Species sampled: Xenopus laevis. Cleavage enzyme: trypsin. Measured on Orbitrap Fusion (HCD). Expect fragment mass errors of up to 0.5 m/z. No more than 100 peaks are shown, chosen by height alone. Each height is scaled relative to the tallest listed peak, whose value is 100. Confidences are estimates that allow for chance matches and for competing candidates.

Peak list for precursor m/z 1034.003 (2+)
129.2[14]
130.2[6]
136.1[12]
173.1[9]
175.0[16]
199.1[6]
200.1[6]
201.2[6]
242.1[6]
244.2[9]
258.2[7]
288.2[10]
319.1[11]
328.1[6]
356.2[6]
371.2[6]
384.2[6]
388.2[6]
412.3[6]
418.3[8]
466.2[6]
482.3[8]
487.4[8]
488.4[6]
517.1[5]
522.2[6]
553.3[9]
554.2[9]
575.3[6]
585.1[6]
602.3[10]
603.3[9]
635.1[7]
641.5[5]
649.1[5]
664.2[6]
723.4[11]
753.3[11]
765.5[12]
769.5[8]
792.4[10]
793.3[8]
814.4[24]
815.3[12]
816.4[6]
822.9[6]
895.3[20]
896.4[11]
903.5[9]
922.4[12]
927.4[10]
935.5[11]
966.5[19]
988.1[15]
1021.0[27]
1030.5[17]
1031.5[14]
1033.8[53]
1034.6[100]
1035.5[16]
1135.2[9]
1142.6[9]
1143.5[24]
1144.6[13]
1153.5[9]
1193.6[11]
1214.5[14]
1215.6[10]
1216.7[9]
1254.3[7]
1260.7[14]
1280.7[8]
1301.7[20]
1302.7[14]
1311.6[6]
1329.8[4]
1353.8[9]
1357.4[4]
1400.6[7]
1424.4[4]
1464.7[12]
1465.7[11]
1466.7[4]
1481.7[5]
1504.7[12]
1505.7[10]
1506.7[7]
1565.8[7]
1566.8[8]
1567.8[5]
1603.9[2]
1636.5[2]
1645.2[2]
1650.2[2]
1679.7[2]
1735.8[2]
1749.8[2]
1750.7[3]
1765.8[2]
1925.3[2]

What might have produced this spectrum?
ATESLTYSALCLPDDIQAR 99%

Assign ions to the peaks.
136.1: Imm-Y, 173.1: b2+, 175.0: y1+, 356.2: y3-H2O+, 371.2: b4-H2O+, 487.4: y4+, 575.3: a6+, 602.3: y5+, 814.4: y7+, 815.3: y7+ isotope, 927.4: y8+, 1030.5: y9+, 1143.5: y10+, 1144.6: y10+ isotope, 1214.5: y11+, 1215.6: y11+ isotope, 1301.7: y12+, 1302.7: y12+ isotope, 1464.7: y13+, 1565.8: y14+, 1566.8: y14+ isotope, 1765.8: y16+

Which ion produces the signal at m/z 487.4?
It is y4+ at m/z 487.4: the last 4 residues (IQAR), charge 1+.

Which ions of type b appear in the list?
b2.

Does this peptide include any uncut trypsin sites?
Zero missed sites.